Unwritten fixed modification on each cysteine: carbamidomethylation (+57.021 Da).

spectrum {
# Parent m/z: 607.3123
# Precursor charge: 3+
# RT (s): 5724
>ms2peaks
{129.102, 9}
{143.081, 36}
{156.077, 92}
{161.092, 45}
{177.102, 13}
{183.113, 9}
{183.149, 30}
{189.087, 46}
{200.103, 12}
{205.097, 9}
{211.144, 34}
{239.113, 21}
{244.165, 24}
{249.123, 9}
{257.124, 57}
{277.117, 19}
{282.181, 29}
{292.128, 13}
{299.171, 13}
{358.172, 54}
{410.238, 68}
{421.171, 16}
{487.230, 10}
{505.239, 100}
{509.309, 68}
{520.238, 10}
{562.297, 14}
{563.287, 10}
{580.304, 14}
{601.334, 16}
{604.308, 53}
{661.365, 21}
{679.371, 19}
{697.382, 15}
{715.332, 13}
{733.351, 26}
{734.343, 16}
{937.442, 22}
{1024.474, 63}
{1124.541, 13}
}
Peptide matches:
- STPLAQVVSGFEVFTTH (near certain)
Mods: none
Calculated mass: 1818.9152 Da
Precursor error: -0.1 ppm
Share of listed intensity explained: 84%
Bond coverage: 10 of 16
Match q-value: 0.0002
Protein match: Ribosome maturation protein SDO1/SBDS N-terminal domain-containing protein (SMACR_04847, A5AC82)
Position in protein: 37-53
Precursor neutral mass: 1818.915 Da
Residues whose order the peaks leave open: S1-T2, P3-V7, G10-F11
Explained peaks:
156.077,y_1
257.124,y_2
358.172,y_3
505.239,y_4
604.308,y_5
733.351,y_6
937.442,y_8
1024.474,y_9
189.087,b_2
697.382,b_7
239.113,y_2-H2O
487.230,y_4-H2O
580.304,b_6-H2O
679.371,b_7-H2O
161.092,a_2
177.102,internal GF-CO
183.149,internal PL-CO
200.103,internal AQ
205.097,internal GF
211.144,internal PL
249.123,internal FT
277.117,internal FE
282.181,internal PLA
292.128,internal SGF
299.171,internal AQV
410.238,internal PLAQ
421.171,internal SGFE
509.309,internal PLAQV

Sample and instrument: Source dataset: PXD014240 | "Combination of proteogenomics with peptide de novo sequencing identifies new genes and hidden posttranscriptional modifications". Species sampled: Sordaria macrospora. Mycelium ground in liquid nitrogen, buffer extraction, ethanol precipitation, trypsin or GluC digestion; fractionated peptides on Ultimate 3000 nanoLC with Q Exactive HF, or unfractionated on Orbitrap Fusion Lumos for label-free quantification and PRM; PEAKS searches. Sample details: strain: R19027 (wild type); genotype: wild type; genome: PRJNA391581; material: mycelium; time: 7 days; medium: BMM liquid medium; method: trypsin digestion, pH 8. Protein cleavage by trypsin.